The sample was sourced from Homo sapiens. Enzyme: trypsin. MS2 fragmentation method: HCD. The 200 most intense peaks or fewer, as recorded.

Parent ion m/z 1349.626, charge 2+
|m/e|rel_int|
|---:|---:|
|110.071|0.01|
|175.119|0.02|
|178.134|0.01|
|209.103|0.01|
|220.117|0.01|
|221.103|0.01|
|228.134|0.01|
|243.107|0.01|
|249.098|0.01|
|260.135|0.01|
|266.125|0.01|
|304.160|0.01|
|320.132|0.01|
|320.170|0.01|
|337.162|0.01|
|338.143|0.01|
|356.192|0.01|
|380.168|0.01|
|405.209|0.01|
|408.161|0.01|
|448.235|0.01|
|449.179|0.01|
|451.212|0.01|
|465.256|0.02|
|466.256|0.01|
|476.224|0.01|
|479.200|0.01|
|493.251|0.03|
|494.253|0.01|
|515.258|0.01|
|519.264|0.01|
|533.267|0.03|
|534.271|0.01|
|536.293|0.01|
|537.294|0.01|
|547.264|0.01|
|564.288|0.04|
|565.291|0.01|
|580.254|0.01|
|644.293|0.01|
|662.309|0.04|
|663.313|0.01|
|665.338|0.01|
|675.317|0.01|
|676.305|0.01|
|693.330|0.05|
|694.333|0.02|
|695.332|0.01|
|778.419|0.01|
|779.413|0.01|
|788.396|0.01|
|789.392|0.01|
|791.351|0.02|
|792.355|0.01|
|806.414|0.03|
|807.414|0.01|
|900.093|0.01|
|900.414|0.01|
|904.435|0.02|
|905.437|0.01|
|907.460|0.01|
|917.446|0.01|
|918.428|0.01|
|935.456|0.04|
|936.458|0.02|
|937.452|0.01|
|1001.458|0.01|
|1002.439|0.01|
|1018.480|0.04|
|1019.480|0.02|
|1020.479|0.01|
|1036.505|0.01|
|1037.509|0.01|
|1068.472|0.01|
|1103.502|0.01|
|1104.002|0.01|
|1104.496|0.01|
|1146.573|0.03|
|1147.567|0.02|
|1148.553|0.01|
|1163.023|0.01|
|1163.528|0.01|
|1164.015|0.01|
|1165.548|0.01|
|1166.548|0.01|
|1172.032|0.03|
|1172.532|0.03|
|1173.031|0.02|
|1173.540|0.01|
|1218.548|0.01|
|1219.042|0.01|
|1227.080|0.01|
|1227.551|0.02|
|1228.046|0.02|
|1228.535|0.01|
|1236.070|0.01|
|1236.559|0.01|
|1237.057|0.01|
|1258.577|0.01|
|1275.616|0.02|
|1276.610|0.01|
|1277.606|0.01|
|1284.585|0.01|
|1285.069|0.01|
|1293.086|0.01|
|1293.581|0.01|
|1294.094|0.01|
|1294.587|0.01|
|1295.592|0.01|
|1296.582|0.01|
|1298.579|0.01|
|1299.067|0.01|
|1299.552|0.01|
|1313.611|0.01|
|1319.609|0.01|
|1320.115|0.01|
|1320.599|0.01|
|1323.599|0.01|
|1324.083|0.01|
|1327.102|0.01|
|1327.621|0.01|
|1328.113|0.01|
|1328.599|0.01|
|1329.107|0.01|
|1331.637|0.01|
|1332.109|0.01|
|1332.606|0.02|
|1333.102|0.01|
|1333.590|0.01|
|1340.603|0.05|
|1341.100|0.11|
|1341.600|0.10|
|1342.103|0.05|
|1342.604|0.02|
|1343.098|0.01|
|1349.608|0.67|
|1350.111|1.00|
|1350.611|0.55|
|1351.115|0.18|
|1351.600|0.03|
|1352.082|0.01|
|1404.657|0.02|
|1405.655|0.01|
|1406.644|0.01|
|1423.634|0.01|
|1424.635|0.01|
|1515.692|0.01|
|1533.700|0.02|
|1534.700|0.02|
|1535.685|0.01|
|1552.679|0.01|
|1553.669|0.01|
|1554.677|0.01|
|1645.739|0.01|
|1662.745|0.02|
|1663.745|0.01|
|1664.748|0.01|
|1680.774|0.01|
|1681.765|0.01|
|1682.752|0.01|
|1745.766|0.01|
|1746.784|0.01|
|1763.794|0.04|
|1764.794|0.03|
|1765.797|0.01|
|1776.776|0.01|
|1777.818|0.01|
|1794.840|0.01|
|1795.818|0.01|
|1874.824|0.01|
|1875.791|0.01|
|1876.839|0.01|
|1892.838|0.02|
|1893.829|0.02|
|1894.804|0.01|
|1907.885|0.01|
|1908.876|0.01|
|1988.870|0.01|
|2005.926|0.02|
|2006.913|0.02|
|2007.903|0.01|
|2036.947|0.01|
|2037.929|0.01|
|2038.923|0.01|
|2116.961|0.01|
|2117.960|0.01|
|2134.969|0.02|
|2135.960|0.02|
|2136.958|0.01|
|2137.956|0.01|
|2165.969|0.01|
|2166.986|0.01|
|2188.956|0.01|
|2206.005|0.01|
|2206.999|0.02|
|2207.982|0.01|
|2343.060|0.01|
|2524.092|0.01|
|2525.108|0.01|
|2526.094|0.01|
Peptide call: LNQHAELETEEEEKNLEEQTER
Assignment confidence: high, 99%
Calculated mass: 2697.2366 Da
Explained intensity: 38%
Protein match: G protein-activated inward rectifier potassium channel 2 (KCNJ6, P48051)
Protein positions: 389-410
Organism: Homo sapiens
Residues the ladder does not order: none
Assigned peaks: 1341.100 [precursor-NH3²⁺]; 1341.600 [precursor-NH3²⁺ iso1]; 693.330 [b6]; 1342.103 [precursor-NH3²⁺ iso2]; 564.288 [b5]; 1018.480 [y8]; 935.456 [b8]; 662.309 [y5]; 1763.794 [y14]; 806.414 [b7]; 1172.032 [y19²⁺]; 1172.532 [y19²⁺ iso1]; 1764.794 [y14 iso1]; 493.251 [b4]; 533.267 [y4]; 1146.573 [y9]; 1892.838 [y15]; 1275.616 [y10]; 791.351 [y6]; 1533.700 [y12]; 2005.926 [y16]; 465.256 [a4]; 1893.829 [y15 iso1]; 175.119 [y1]; 1228.046 [y20-NH3²⁺ iso1]; 904.435 [y7]; 1147.567 [y9 iso1]; 2006.913 [y16 iso1]; 1404.657 [y11]; 1019.480 [y8 iso1]; 1227.551 [y20-NH3²⁺]; 1342.604 [precursor-NH3²⁺ iso3]; 2134.969 [y17]; 1173.031 [y19²⁺ iso2]; 2206.999 [y18 iso1]; 2135.960 [y17 iso1]; 694.333 [b6 iso1]; 936.458 [b8 iso1]; 1534.700 [y12 iso1]; 1662.745 [y13]; 2206.005 [y18]; 1276.610 [y10 iso1]; 1294.587 [b11]; 1165.548 [b10]; 1104.002 [y18²⁺ iso1]; 536.293 [a5]; 807.414 [b7 iso1]; 1680.774 [b14]; 565.291 [b5 iso1]; 1103.502 [y18²⁺]; 1405.655 [y11 iso1]; 1423.634 [b12]; 1552.679 [b13]; 110.071 [immonium H]; 1663.745 [y13 iso1]; 663.313 [y5 iso1]; 405.209 [y3]; 2007.903 [y16 iso2]; 356.192 [b3]; 1553.669 [b13 iso1]; 1681.765 [b14 iso1]; 1036.505 [b9]; 1765.797 [y14 iso2]; 1236.070 [y20²⁺]; 2136.958 [y17 iso2]; 1424.635 [b12 iso1]; 1293.581 [y21²⁺ iso1]; 209.103 [int HA]; 905.437 [y7 iso1]; 1293.086 [y21²⁺]; 676.305 [b6-NH3]; 792.355 [y6 iso1]; 665.338 [a6]; 778.419 [a7]; 2036.947 [b17]; 1295.592 [b11 iso1]; 494.253 [b4 iso1]; 1166.548 [b10 iso1]; 547.264 [b5-NH3]; 1907.885 [b16]; 1908.876 [b16 iso1]; 1163.528 [y19-H2O²⁺ iso1]; 534.271 [y4 iso1]; 320.132 [int HAE-H2O]; 304.160 [y2]; 1104.496 [y18²⁺ iso2]; 2166.986 [b18 iso1]; 2117.960 [y17-H2O iso1]; 1874.824 [y15-H2O]; 918.428 [b8-NH3]; 789.392 [b7-NH3]; 2165.969 [b18]; 1277.606 [y10 iso2]; 1664.748 [y13 iso2]; 466.256 [a4 iso1]; 1020.479 [y8 iso2]; 338.143 [int HAE]; 228.134 [b2]; 1001.458 [y8-NH3]; 2116.961 [y17-H2O]; 1163.023 [y19-H2O²⁺]; 1037.509 [b9 iso1]; 1875.791 [y15-NH3]; 1173.540 [y19²⁺ iso3]; 515.258 [y4-H2O]; 537.294 [a5 iso1]; 380.168 [int NQH]; 907.460 [a8]; 476.224 [b4-NH3]; 266.125 [int QH]; 243.107 [int NQ]; 337.162 [int QHA]; 2343.060 [y19]; 1745.766 [y14-H2O]; 675.317 [b6-H2O]; 917.446 [b8-H2O]; 1554.677 [b13 iso2]; 695.332 [b6 iso2]; 1515.692 [y12-H2O]; 1746.784 [y14-H2O iso1]; 644.293 [y5-H2O]; 2188.956 [y18-NH3]; 788.396 [b7-H2O]; 2137.956 [y17 iso3]